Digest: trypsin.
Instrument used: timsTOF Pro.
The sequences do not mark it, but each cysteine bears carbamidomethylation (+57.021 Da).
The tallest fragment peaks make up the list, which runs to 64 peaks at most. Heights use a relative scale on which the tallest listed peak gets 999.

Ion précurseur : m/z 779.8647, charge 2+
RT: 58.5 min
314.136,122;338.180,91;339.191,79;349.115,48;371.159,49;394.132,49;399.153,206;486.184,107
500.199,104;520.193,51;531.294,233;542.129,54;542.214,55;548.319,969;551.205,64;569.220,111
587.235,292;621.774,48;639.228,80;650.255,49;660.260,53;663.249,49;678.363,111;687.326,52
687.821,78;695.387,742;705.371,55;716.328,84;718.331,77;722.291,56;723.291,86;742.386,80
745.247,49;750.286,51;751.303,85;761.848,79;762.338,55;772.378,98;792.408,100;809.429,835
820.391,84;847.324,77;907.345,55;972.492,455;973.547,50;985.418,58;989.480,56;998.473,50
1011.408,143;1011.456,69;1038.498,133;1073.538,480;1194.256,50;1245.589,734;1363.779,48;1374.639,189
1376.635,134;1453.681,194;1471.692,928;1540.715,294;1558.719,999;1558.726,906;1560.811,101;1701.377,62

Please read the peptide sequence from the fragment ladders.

The precursor m/z of 779.8647 at charge 2+ translates to a neutral mass of 1557.715 Da.

y series (read from the C-terminus; start 19.018, water plus a proton):
y2 338.180: +319.162 = a gap (could be R + Y, in either order)
y4 548.319: +210.139 = a gap (could be L/I + P, in either order)
y5 695.387: +147.068 = F
y6 809.429: +114.042 = N
y7 972.492: +163.063 = Y
y8 1073.538: +101.046 = T
y10 1245.589: +172.051 = a gap (could be D + G, in either order)
y11 1374.639: +129.050 = E
y12 1471.692: +97.053 = P
The whole peptide (MH+) lies 87.03 above the last y ion, matching S

b ions read from the N-terminal end; the starting point is a proton (1.007):
b? 314.136: +313.129 = an unread stretch
b? 371.159: +57.023 = G
b? 486.184: +115.025 = D
b? 587.235: +101.051 = T
b? 750.286: +163.051 = Y
b? 1011.408: +261.122 = a gap (could be F + N, in either order)

Reading, N- to C-terminus: SPEGDTYNF[210.139 Da][319.162 Da] (unresolved stretches are given as masses).

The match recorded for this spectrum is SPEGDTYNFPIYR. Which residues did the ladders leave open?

PI weighs 210.137, for the gap of 210.139.
YR weighs 319.164, for the gap of 319.162.
Whole peptide: calculated 1557.710 Da, measured 1557.715.

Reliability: very high, 99%
Peak assignments: y2 +YR (338.180); y4 +PI (548.319); y5 +F (695.387); y6 +N (809.429); y7 +Y (972.492); y8 +T (1073.538); y10 +GD (1245.589); y11 +E (1374.639); y11^2+ (687.821); y12 +P (1471.692); b3 +SPE (314.136); b4 +G (371.159); b5 +D (486.184); b6 +T (587.235); b7 +Y (750.286); b9 +NF (1011.408); y4-NH3 (531.294); y5-NH3 (678.363); y6-NH3 (792.408); y12-H2O (1453.681); b6-H2O (569.220); b8-NH3 (847.324); p (1558.719); int PEGD (399.153); int PEGDT (500.199)